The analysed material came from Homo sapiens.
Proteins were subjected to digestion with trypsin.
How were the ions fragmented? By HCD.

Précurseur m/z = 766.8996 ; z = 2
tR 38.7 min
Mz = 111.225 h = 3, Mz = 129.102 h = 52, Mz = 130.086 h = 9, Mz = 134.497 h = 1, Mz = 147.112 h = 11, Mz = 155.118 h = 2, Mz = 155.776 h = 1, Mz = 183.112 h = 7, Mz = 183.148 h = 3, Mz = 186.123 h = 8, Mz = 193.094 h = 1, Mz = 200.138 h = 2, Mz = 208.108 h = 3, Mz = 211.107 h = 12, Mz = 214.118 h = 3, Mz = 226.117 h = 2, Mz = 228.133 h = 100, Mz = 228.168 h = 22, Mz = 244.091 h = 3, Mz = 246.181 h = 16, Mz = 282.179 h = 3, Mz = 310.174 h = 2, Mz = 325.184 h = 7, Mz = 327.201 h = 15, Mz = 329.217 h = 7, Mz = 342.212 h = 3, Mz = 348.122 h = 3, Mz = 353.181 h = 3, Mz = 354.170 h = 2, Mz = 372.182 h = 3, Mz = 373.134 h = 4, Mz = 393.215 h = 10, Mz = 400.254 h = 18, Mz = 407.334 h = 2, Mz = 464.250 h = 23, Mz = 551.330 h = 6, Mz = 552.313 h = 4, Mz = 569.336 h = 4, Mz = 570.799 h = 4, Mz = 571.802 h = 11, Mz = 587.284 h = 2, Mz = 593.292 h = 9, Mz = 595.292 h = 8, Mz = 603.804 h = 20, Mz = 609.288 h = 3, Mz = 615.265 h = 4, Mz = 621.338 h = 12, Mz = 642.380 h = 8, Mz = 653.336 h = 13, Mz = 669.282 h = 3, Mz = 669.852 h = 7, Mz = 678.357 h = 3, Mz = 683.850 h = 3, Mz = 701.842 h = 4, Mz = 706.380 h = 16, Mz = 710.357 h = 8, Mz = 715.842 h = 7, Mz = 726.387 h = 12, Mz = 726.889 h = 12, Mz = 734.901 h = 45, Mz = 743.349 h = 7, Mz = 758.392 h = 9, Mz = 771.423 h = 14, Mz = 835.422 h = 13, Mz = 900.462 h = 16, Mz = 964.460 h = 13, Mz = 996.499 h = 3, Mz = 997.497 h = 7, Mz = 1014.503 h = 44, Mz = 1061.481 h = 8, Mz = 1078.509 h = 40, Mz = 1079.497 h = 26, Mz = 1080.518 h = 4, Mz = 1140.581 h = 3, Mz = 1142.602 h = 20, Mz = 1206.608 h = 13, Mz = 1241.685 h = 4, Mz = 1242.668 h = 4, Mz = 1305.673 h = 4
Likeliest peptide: INVKNEELEAM(+15.99)VK (0.99)
Mods: oxidation on M11
Monoisotopic mass: 1531.7916 Da
Source protein: Myosin regulatory light chain 10 (MYL10, Q9BUA6)
Taxon: Homo sapiens
Order not fixed by the main ion series: none
Identified fragments: 129.102 (y1-H2O), 130.086 (y1-NH3), 147.112 (y1), 186.123 (int. NV-CO), 200.138 (a2), 211.107 (b2-NH3), 214.118 (int. NV), 228.133 (b2), 228.168 (y2-H2O), 244.091 (int. NE), 246.181 (y2), 310.174 (b3-NH3), 327.201 (b3), 329.217 (y3-CH4SO), 342.212 (int. NVK), 348.122 (int. EAM(+15.99)), 373.134 (int. NEE), 393.215 (y3), 400.254 (y4-CH4SO), 464.250 (y4), 551.330 (b5-H2O), 552.313 (b5-NH3), 569.336 (b5), 570.799 (b10²⁺), 571.802 (y10-CH4SO²⁺), 593.292 (y5), 595.292 (y10-NH3²⁺), 603.804 (y10²⁺), 621.338 (y11-CH4SO²⁺), 642.380 (y6-CH4SO), 653.336 (y11²⁺), 678.357 (y12-CH4SO²⁺), 701.842 (y12-NH3²⁺), 706.380 (y6), 710.357 (y12²⁺), 734.901 (parent-CH4SO²⁺), 758.392 (parent-NH3²⁺), 771.423 (y7-CH4SO), 835.422 (y7), 900.462 (y8-CH4SO), 964.460 (y8), 1014.503 (y9-CH4SO), 1061.481 (y9-NH3), 1078.509 (y9), 1140.581 (b10), 1142.602 (y10-CH4SO), 1206.608 (y10), 1305.673 (y11)